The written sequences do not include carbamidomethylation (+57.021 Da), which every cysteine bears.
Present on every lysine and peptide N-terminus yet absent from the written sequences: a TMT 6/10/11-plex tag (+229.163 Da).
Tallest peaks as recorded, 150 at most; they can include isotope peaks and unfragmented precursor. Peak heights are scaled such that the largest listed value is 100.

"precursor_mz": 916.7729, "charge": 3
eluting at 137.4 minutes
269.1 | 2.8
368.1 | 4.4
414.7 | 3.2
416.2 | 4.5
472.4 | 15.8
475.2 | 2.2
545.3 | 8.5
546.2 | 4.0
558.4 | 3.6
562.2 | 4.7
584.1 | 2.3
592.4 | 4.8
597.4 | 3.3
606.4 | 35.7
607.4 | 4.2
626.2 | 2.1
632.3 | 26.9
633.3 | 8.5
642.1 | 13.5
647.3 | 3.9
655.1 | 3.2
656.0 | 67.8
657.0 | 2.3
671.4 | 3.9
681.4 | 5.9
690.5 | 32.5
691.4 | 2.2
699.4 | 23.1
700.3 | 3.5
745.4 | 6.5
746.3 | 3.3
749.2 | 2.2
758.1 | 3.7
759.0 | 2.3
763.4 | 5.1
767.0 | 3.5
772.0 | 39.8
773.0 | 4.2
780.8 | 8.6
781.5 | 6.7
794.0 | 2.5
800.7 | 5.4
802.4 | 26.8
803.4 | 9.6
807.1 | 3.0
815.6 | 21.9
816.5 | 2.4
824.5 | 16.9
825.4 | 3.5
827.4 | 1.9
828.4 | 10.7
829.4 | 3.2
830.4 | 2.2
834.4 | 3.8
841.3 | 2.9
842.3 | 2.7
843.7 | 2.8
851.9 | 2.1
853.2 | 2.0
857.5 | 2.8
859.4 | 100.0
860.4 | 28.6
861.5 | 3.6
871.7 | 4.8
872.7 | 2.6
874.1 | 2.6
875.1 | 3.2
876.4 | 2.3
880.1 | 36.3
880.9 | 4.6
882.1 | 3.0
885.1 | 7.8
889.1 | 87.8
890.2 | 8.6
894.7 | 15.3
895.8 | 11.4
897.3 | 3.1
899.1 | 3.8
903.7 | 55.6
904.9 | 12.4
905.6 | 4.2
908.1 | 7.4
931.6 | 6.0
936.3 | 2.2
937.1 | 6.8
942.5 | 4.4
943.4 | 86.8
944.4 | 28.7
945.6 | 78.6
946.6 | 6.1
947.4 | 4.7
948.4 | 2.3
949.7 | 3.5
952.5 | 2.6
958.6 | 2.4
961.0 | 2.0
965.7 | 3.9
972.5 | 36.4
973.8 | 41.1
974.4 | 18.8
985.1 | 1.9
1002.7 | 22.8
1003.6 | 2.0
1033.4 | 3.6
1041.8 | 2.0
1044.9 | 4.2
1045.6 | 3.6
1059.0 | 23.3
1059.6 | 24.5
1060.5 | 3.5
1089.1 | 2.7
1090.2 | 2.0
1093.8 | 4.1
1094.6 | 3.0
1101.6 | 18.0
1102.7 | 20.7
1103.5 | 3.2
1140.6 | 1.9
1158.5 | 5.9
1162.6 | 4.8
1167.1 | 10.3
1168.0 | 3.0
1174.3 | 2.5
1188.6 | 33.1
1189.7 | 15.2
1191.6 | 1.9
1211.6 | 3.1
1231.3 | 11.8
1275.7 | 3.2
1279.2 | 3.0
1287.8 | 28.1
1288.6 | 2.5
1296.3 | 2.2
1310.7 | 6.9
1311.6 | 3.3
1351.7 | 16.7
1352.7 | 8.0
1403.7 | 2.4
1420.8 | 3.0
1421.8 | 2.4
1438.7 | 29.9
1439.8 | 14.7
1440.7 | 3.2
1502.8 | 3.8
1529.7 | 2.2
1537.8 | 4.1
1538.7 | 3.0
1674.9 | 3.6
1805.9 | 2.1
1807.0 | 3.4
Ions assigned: 416.2 is y3 | 545.3 is y4 | 632.3 is y5 | 745.4 is y6 | 802.4 is y7 | 859.4 is y8 | 972.5 is y9 | 1101.6 is y10 | 1188.6 is y11 | 1351.7 is y12 | 1438.7 is y13 | 1537.8 is y14 | 1805.9 is y17 | 903.7 is y17++ | 475.2 is b2 | 562.2 is b3 | 828.4 is b5 | 943.4 is b6 | 472.4 is b6++ | 1211.6 is b9 | 606.4 is b9++ | 1310.7 is b10 | 656.0 is b10++ | 780.8 is b12++ | 824.5 is b13++ | 889.1 is b14++ | 945.6 is b15++ | 973.8 is b16++ | 1002.7 is b17++ | 1059.0 is b18++ | 1102.7 is b19++ | 1167.1 is b20++ | 1231.3 is b21++ | 1287.8 is b22++ | 690.5 is b11-H2O++ | 772.0 is b12-H2O++ | 815.6 is b13-H2O++ | 880.1 is b14-H2O++ | 699.4 is b11++ or b4 | 546.2 is y4 13C | 633.3 is y5 13C | 746.3 is y6 13C | 803.4 is y7 13C | 829.4 is b5 13C | 860.4 is y8 13C | 944.4 is b6 13C | 1189.7 is y11 13C | 1311.6 is b10 13C | 1352.7 is y12 13C | 1439.8 is y13 13C | 1538.7 is y14 13C
Best match: NMSHEDPGNVSYSEIGGLSEQIR, probability 99%
Modifications: only the fixed ones
Elemental formula: C112[13C]4H183N32[15N]O42S
Monoisotopic mass: 2747.3024 Da
Intensity explained: 75%
Bonds covered: 18 of 22
Source protein: 26S proteasome regulatory subunit 10B (Psmc6, A6KDZ6)
Position in protein: 135-157
Organism: Rattus norvegicus
Neutral mass: 2747.297 Da
Cleavage: one end was not made by the enzyme

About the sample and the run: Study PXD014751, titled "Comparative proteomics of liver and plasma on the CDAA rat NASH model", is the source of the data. Taxon: Rattus norvegicus. Experimental condition: strain: Han Wistar (RjHan:WI); time: 12 weeks on diet; diet: CDAA and CSAA animals mixed in one TMT plex. Digestion enzyme: trypsin. MS/MS on Orbitrap Fusion Lumos, fragmentation by CID. MS2 resolution: low (0.5 m/z tolerance).